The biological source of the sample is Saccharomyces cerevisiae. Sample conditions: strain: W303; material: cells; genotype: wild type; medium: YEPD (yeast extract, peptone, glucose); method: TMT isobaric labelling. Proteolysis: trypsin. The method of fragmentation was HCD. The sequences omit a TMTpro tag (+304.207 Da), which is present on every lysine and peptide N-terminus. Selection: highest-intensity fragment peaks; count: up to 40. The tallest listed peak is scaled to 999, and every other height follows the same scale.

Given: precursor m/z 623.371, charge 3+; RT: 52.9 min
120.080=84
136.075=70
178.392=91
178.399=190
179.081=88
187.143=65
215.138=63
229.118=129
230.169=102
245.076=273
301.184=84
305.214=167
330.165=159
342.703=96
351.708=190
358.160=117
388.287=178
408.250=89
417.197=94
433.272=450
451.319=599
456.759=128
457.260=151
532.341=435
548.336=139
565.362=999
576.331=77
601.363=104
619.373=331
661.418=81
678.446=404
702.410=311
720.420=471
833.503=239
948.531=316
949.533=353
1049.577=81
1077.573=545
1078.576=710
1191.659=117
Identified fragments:
451.319  y1
565.362  y2
678.446  y3
433.272  b1
532.341  b2
619.373  b3
720.420  b4
833.503  b5
948.531  b6
1077.573  b7
548.336  y2-NH3
661.418  y3-NH3
601.363  b3-H2O
702.410  b4-H2O
1049.577  a7
187.143  internal TL-CO
215.138  internal TL
229.118  internal LD
245.076  internal DE
330.165  internal TLD
358.160  internal LDE
417.197  internal STLD
305.214  tag ion
949.533  b6 13C
1078.576  b7 13C
Assignment: QVSTLDELLNK (0.99)
Mods: only the fixed ones
Calculated mass: 1867.0912 Da
Bond coverage: 10 of 10
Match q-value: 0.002
Order not fixed by the main ion series: none